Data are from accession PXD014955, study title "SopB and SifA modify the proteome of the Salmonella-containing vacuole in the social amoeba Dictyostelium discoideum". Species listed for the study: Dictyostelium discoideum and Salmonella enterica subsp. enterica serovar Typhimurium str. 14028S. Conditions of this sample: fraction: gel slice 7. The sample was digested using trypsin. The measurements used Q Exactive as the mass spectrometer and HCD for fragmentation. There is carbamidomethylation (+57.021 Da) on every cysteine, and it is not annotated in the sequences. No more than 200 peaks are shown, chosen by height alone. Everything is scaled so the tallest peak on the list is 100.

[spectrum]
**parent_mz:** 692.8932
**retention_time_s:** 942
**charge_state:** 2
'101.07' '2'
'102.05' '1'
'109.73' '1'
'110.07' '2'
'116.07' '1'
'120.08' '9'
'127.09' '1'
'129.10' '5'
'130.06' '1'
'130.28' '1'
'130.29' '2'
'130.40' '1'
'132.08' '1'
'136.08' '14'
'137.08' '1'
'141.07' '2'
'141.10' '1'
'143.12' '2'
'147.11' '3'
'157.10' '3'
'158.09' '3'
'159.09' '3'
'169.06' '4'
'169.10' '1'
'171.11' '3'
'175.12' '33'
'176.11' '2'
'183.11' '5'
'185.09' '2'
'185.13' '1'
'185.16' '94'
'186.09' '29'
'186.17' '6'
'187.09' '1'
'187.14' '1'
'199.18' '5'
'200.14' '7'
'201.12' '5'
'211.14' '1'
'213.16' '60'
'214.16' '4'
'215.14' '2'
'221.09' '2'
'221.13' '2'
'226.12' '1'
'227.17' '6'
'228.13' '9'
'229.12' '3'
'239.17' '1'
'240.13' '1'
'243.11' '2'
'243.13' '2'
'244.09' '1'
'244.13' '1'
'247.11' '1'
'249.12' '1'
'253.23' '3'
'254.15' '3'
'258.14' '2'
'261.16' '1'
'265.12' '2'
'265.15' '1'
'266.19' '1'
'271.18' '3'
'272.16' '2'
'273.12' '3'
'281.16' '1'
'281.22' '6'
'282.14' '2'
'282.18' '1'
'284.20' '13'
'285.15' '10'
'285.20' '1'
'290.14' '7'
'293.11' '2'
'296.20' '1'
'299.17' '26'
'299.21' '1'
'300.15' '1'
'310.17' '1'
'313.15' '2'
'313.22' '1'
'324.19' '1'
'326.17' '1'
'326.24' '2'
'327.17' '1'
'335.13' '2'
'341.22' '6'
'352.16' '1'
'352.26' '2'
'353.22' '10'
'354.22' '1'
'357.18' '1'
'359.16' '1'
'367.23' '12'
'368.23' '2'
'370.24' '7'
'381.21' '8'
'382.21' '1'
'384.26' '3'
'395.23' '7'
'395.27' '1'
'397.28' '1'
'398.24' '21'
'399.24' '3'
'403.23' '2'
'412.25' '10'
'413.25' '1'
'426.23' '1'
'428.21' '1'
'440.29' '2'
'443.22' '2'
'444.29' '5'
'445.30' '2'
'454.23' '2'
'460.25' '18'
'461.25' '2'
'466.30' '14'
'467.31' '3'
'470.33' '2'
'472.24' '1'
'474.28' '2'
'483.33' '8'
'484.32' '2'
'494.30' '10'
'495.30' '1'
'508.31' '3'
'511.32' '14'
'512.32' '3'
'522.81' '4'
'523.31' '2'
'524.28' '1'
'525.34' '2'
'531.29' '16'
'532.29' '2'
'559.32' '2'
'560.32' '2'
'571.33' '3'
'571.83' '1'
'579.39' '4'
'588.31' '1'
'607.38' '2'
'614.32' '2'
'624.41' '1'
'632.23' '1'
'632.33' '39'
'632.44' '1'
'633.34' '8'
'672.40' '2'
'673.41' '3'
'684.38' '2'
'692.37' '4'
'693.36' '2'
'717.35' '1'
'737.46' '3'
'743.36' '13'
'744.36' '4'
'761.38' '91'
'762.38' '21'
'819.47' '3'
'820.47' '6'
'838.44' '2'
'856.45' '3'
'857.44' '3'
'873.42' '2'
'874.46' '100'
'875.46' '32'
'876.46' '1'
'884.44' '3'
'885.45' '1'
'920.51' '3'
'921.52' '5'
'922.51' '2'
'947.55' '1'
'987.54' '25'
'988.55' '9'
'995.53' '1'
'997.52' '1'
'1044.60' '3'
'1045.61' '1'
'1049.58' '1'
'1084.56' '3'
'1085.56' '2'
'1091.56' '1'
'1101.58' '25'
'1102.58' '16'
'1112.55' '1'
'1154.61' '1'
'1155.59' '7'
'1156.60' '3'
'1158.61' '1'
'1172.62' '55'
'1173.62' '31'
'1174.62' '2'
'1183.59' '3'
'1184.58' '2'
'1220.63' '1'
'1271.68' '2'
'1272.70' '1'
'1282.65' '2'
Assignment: LVANLIETAGIDR (very high)
Chemical formula: C60H105N17O20 | Calculated mass: 1383.7722 Da | Matched intensity: 77% | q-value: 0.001 | Protein match: Ribose-phosphate pyrophosphokinase A (prsA, Q54PA9) | Protein positions: 113-125 | Order not fixed by the main ion series: none
Fragment assignments:
- 102.05: imm E
- 143.12: int. VA-CO
- 158.09: y1-NH3
- 171.11: int. VA
- 175.12: y1
- 185.16: a2
- 186.09: int. AN
- 186.17: a2 13C
- 187.09: int. AN 13C
- 199.18: int. LI-CO
- 200.14: int. NL-CO
- 201.12: int. ID-CO
- 213.16: b2
- 214.16: b2 13C
- 215.14: int. IE-CO
- 227.17: int. LI
- 228.13: int. NL
- 229.12: int. ID
- 243.13: int. IE
- 266.19: b3-H2O
- 273.12: y2-NH3
- 284.20: b3
- 285.15: int. VAN
- 285.20: b3 13C
- 290.14: y2
- 299.17: int. ANL
- 341.22: int. NLI
- 357.18: int. AGID
- 359.16: int. ETAG
- 370.24: a4
- 381.21: b4-NH3
- 382.21: b4-NH3 13C
- 398.24: b4
- 399.24: b4 13C
- 403.23: y3
- 412.25: int. ANLI
- 443.22: y4-NH3
- 460.25: y4
- 461.25: y4 13C
- 483.33: a5
- 494.30: b5-NH3
- 495.30: b5-NH3 13C
- 511.32: b5
- 531.29: y5
- 532.29: y5 13C
- 607.38: b6-NH3
- 614.32: y6-H2O
- 624.41: b6
- 632.33: y6
- 633.34: y6 13C
- 684.38: p-NH3++
- 743.36: y7-H2O
- 744.36: y7-H2O 13C
- 761.38: y7
- 762.38: y7 13C
- 856.45: y8-H2O
- 874.46: y8
- 875.46: y8 13C
- 876.46: y8 13C2
- 987.54: y9
- 988.55: y9 13C
- 1084.56: y10-NH3
- 1101.58: y10
- 1102.58: y10 13C
- 1154.61: y11-H2O
- 1155.59: y11-NH3
- 1156.60: y11-NH3 13C
- 1172.62: y11
- 1173.62: y11 13C
- 1174.62: y11 13C2
- 1271.68: y12